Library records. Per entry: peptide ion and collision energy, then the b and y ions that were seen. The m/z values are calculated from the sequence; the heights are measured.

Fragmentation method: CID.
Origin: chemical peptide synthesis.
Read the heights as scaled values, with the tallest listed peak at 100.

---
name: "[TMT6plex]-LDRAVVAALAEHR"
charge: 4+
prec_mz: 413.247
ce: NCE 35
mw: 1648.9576
peak_mz: [156.593, 175.119, 256.632, 312.178, 313.174, 398.235, 441.220, 442.282, 458.281, 477.800, 492.623, 512.258, 513.319, 569.861, 605.379, 625.342, 669.901]
y: [3, 2, 8, 11, 8, 3, 13, 7, 2, 12, 3, 22, 100, 44, 6, 2, 5]
annotation: ["y2++", "y1", "y4++", "y2", "y5++", "y11+++", "y3", "b6++", "b2", "b7++", "b12+++", "y4", "b8++", "b9++", "b10++", "y5", "b11++"]

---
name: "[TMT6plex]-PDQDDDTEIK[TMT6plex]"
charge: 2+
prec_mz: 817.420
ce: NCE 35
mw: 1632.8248
peak_mz: [376.276, 442.250, 489.360, 570.308, 618.402, 685.335, 719.450, 800.362, 834.477, 915.389, 949.504, 1016.437, 1064.531, 1145.480, 1192.589, 1258.564, 1307.616]
y: [30, 77, 35, 8, 7, 57, 100, 57, 42, 84, 47, 4, 12, 34, 33, 22, 4]
annotation: ["y1", "b2", "y2", "b3", "y3", "b4", "y4", "b5", "y5", "b6", "y6", "b7", "y7", "b8", "y8", "b9", "y9"]

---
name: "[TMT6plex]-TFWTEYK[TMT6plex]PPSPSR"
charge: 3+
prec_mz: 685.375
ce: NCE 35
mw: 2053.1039
peak_mz: [331.218, 359.204, 446.236, 478.286, 499.303, 543.289, 580.835, 640.341, 645.356, 664.366, 695.880, 707.892, 756.419, 765.413, 788.920, 848.461, 862.454, 894.456, 896.987, 940.503, 997.599, 1057.519, 1160.662, 1289.705, 1390.753, 1414.777]
y: [7, 3, 2, 7, 4, 6, 29, 70, 7, 15, 4, 100, 6, 4, 15, 17, 24, 18, 2, 26, 3, 6, 2, 1, 1, 3]
annotation: ["b1", "y3", "y4", "b2", "y7++", "y5", "y8++", "y6", "y9++", "b3", "y10++", "b7++", "b8++", "b4", "y11++", "b10++", "y12++", "b5", "b11++", "b12++", "y7", "b6", "y8", "y9", "y10", "b7"]

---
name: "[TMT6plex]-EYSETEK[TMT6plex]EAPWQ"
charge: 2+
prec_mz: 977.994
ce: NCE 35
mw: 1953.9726
peak_mz: [333.156, 359.213, 430.208, 494.277, 501.246, 522.276, 558.798, 609.308, 663.353, 717.359, 727.874, 738.351, 763.393, 811.919, 839.398, 904.959, 968.441, 987.546, 1116.589, 1217.636, 1325.699, 1346.679, 1433.711, 1454.741, 1525.779, 1596.774]
y: [3, 9, 16, 3, 6, 7, 2, 6, 15, 4, 72, 15, 100, 34, 7, 76, 22, 12, 5, 12, 8, 4, 8, 26, 58, 8]
annotation: ["y2", "b1", "y3", "y6++", "y4", "b2", "y7++", "b3", "b7++", "y10++", "b8++", "b4", "b9++", "b10++", "b5", "b11++", "b6", "y6", "y7", "y8", "b7", "y9", "y10", "b8", "b9", "y11"]

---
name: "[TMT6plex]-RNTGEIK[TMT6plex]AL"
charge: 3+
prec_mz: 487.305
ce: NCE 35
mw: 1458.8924
peak_mz: [193.639, 203.139, 250.661, 301.185, 329.695, 386.271, 394.217, 401.765, 430.276, 450.759, 560.397, 601.362, 629.388, 658.383, 664.906, 673.481, 787.426, 802.524, 859.545, 900.510, 960.593]
y: [8, 11, 16, 5, 8, 30, 100, 3, 5, 32, 84, 3, 49, 5, 16, 54, 14, 8, 8, 8, 8]
annotation: ["b1++", "y2", "b2++", "b3++", "b4++", "b1", "b5++", "y5++", "y6++", "b6++", "y3", "b3", "b7++", "b4", "b8++", "y4", "b5", "y5", "y6", "b6", "y7"]